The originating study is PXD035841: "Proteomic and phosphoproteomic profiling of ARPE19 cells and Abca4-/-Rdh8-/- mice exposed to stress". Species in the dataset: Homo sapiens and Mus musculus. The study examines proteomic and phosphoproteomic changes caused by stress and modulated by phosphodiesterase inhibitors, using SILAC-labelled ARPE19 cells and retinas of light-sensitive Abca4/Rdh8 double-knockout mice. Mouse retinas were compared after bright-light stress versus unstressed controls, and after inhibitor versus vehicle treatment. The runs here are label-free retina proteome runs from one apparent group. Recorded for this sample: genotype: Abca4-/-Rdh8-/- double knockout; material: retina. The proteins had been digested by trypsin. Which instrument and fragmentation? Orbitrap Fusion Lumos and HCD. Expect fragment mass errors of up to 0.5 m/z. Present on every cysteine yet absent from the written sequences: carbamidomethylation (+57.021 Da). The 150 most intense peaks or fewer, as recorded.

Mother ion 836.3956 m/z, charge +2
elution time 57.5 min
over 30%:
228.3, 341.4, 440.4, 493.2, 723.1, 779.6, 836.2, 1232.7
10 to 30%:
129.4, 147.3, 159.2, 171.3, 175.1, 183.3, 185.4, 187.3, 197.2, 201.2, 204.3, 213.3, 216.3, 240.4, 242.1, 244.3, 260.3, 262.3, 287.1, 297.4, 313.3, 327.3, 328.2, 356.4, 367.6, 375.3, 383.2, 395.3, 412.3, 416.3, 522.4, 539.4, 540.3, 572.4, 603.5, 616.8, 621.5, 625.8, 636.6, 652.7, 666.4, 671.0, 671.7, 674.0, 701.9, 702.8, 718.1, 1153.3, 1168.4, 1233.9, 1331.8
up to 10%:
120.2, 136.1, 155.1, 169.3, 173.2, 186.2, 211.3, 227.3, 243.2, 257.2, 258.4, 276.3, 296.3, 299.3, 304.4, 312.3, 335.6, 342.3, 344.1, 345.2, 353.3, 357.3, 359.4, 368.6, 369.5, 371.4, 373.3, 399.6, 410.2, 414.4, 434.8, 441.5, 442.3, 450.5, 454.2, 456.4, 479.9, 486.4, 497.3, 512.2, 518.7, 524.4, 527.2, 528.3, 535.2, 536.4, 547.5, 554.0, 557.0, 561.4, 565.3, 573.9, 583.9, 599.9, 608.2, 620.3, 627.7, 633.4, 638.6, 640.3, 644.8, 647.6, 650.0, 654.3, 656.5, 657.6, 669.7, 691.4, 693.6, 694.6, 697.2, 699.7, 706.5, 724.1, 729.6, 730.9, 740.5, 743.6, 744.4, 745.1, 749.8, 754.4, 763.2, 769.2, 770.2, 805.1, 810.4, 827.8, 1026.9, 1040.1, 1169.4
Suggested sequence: GAVLVCDM[Oxidation]SSNFLSR (confidence 99%)
Modified residues: oxidation on M8 | Molecular formula: C69H114N20O24S2 | Mass error: +0.6 ppm | Explained intensity: 23% | Source protein: Phosphoserine aminotransferase (Psat1, Q99K85) | Residues: 170-184
Assigned peaks: 120.2 (immonium F); 228.3 (b3); 262.3 (y2); 313.3 (a4); 341.4 (b4); 375.3 (y3); 440.4 (b5); 441.5 (b5+i); 522.4 (y4); 572.4 (a6); 616.8 (y10(2+)); 636.6 (y5); 666.4 (y11(2+)); 706.5 (y6-17); 723.1 (y12(2+)); 810.4 (y7); 1232.7 (y10); 1233.9 (y10+i)